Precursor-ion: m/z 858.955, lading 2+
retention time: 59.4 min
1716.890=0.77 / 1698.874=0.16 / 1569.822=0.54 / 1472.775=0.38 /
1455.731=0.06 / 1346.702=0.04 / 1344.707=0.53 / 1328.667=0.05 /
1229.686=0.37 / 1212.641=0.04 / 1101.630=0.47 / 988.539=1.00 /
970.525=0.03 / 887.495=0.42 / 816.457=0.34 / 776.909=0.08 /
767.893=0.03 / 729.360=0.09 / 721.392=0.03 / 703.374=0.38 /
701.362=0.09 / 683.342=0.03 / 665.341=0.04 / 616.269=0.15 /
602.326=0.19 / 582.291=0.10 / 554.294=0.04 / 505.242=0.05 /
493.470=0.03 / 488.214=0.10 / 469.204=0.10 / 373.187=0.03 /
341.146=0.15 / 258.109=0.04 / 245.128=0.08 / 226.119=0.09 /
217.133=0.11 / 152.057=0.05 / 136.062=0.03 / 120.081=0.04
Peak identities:
y5	602.326
y6 +T	703.374
y7 +L	816.457
y8 +A	887.495
y9 +T	988.539
y10 +L	1101.630
y11 +Q	1229.686
y12 +D	1344.707
y13 +Q	1472.775
b2 +FP	245.128
b3 +Q	373.187
b4 +D	488.214
b5 +Q	616.269
b6 +L	729.360
b13(2+)	721.392
b14 +Q	1569.822
y2-H2O	258.109
y9-H2O	970.525
y11-NH3	1212.641
y13-NH3	1455.731
b14-NH3(2+)	776.909
a2	217.133
a6	701.362
parent	1716.890
internal-PQ	226.119
internal-PQD	341.146
internal-PQDQ	469.204
internal-PQDQL	582.291
immonium F	120.081
Peptide call: FPQDQLTALTGRIQE (99%)
Mods: none
Share of listed intensity explained: 92%
Cleavages seen: 11 of 14
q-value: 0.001
Protein: Malate dehydrogenase, mitochondrial (MDH2, P40926)
Residues: 218-232
Species: Homo sapiens
Neutral mass: 1715.895 Da
Order taken from the database: F1-P2, G11-I13

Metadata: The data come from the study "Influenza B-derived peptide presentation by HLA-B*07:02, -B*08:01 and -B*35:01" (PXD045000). The biological material was derived from Homo sapiens. Experimental condition: strain: C1R.B*35:01; material: B-lymphoblastoid cells; genotype: transfected with HLA-B*35:01; treatment: uninfected; extract: HLA class I peptides immunopurified with W6/32 antibody; fraction: pool 4. There was no protease digestion in this experiment. Instrument = Q Exactive.